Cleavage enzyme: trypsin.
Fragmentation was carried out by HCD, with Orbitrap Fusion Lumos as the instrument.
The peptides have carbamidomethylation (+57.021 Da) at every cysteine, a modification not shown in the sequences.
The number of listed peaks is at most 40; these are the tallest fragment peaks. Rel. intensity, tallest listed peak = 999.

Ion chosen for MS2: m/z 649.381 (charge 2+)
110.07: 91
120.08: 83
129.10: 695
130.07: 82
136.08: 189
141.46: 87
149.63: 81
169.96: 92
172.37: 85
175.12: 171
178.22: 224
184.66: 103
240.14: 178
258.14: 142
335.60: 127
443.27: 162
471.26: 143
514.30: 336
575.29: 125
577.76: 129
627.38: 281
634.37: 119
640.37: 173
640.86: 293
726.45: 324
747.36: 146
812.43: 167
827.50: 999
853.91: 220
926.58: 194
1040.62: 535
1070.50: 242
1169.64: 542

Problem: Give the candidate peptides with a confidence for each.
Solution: KENVTVLPLER 0.99

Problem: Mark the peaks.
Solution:
175.12  y1
240.14  b2-H2O
258.14  b2
471.26  b4
514.30  y4
627.38  y5
640.37  precursor-H2O^2+
640.86  precursor-NH3^2+
726.45  y6
827.50  y7
926.58  y8
1040.62  y9
1169.64  y10